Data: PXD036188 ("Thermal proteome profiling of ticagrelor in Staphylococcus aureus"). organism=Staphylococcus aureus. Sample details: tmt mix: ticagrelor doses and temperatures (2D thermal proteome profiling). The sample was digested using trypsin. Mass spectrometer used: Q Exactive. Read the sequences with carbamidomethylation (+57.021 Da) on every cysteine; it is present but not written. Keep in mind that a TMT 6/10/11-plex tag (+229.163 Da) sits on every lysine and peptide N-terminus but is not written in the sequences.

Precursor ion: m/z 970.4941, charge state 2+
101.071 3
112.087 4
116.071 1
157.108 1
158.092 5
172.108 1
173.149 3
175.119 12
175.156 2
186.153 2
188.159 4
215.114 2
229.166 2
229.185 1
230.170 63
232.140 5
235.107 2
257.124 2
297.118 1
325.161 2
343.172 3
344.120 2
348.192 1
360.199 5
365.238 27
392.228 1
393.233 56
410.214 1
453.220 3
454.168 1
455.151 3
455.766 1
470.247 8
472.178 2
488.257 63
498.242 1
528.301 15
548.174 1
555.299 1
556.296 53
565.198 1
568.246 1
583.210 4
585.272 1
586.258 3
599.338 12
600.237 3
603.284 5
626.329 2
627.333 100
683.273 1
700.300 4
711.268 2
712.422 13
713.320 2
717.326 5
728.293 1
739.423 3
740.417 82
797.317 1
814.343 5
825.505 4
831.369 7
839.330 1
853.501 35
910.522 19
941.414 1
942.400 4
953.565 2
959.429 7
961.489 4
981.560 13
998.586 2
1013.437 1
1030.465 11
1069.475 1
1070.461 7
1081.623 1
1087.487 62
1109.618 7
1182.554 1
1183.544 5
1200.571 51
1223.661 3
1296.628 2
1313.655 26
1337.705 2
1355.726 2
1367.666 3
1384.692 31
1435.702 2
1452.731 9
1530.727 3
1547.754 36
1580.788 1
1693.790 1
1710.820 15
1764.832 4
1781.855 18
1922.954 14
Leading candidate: YYAIIGAQNNDQQGR (confidence 99%)
Modified residues: only the fixed ones; Molecular formula: C81[13C]4H131N24[15N]O27; Calculated mass: 1938.9751 Da; Bond coverage: 14 of 14; Precursor neutral mass: 1938.974 Da; Order not fixed by the main ion series: none
Fragment assignments:
m/z 175.119: y1
m/z 232.140: y2
m/z 360.199: y3
m/z 488.257: y4
m/z 603.284: y5
m/z 717.326: y6
m/z 831.369: y7
m/z 959.429: y8
m/z 1030.465: y9
m/z 1087.487: y10
m/z 1200.571: y11
m/z 1313.655: y12
m/z 1384.692: y13
m/z 1547.754: y14
m/z 393.233: b1
m/z 556.296: b2
m/z 627.333: b3
m/z 740.417: b4
m/z 853.501: b5
m/z 910.522: b6
m/z 981.560: b7
m/z 1109.618: b8
m/z 1223.661: b9
m/z 1337.705: b10
m/z 1452.731: b11
m/z 1580.788: b12
m/z 157.108: y1-H2O
m/z 158.092: y1-NH3
m/z 215.114: y2-NH3
m/z 343.172: y3-NH3
m/z 470.247: y4-H2O
m/z 585.272: y5-H2O
m/z 586.258: y5-NH3
m/z 700.300: y6-NH3
m/z 814.343: y7-NH3
m/z 941.414: y8-H2O
m/z 942.400: y8-NH3
m/z 1013.437: y9-NH3
m/z 1069.475: y10-H2O
m/z 1070.461: y10-NH3
m/z 1182.554: y11-H2O
m/z 1183.544: y11-NH3
m/z 1296.628: y12-NH3
m/z 1367.666: y13-NH3
m/z 1530.727: y14-NH3
m/z 1435.702: b11-NH3
m/z 365.238: a1
m/z 528.301: a2
m/z 599.338: a3
m/z 712.422: a4
m/z 825.505: a5
m/z 953.565: a7
m/z 1081.623: a8
m/z 961.489: p-H2O++
m/z 235.107: int(YA)
m/z 257.124: int(QQ)
m/z 344.120: int(NND)
m/z 348.192: int(YAI)
m/z 472.178: int(QNND)
m/z 101.071: immonium Q
m/z 112.087: immonium R-NH3
m/z 230.170: whole tag